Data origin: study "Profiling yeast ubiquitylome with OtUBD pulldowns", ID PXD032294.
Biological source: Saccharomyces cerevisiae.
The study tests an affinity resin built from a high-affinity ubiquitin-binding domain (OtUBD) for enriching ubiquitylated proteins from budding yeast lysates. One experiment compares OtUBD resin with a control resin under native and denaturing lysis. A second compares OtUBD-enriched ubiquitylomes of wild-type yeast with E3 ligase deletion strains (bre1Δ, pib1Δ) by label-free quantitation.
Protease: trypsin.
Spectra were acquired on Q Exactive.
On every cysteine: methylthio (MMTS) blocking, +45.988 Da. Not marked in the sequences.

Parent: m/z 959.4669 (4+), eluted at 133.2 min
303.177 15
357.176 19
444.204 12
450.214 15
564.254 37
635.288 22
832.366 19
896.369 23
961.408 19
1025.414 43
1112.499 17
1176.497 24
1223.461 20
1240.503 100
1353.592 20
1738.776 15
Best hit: LNESPLQGTNKPGISEAFISNVNAISQENM[Oxidation]ANM[Oxidation]QR, probability 0.90
Chemical formula: C159H260N48O58S2; Calculated mass: 3833.8313 Da; Share of listed intensity explained: 92%; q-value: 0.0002; From protein: Peroxisomal targeting signal receptor (PEX5, P35056); Location: 36-70; Precursor neutral mass: 3833.838 Da
Fragment assignments: 303.177: y2 | 450.214: y3 | 564.254: y4 | 635.288: y5 | 896.369: y7 | 1025.414: y8 | 1240.503: y10 | 1353.592: y11 | 357.176: b3 | 444.204: b4 | 832.366: y7-CH4SO | 961.408: y8-CH4SO | 1176.497: y10-CH4SO | 1223.461: y10-NH3